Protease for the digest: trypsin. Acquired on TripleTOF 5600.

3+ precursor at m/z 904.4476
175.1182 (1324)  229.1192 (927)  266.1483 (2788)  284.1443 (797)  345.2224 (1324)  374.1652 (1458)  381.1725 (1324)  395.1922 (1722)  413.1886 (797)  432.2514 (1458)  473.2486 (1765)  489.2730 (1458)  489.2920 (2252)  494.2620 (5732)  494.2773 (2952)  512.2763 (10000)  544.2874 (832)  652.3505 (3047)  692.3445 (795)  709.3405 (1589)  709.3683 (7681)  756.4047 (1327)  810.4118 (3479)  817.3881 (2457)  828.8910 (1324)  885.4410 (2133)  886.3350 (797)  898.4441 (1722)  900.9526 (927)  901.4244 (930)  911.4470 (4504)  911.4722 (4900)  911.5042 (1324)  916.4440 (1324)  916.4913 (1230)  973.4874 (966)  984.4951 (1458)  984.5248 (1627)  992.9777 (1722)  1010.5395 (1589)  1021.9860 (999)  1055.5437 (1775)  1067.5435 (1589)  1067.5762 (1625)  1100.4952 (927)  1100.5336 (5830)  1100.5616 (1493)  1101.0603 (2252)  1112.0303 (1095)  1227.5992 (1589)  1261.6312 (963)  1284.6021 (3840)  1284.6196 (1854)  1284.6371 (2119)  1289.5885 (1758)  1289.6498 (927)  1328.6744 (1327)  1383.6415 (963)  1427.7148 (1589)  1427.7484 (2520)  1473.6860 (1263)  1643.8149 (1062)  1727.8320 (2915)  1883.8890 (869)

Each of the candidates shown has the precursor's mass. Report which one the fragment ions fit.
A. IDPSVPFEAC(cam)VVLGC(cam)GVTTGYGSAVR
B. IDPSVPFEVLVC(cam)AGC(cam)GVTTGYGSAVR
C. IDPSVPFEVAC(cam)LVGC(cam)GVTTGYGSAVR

C
Series b and y, matched ions: 18 for A, 20 for B and 25 for C.

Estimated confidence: 99%
Ion assignments: 512.28 = b5, 709.37 = y7, 1100.53 = y21 2+, 494.26 = b5-H2O, 911.45 = y9, 1284.60 = y13, 810.41 = y8, 652.35 = y6, 1727.83 = y17, 885.44 = b8, 1055.54 = b10, 395.19 = b4-H2O, 898.44 = prec-H2O 3+, 1010.54 = y10, 1067.54 = y11, 1227.60 = y12, 1427.71 = b13, 432.25 = y4, 489.27 = y5, 984.50 = b9, 756.40 = b7, 1328.67 = b12, 175.12 = y1, 345.22 = y3, 828.89 = y16 2+, 1383.64 = y14, 229.12 = b2, 1883.89 = b18-H2O, 692.34 = y14 2+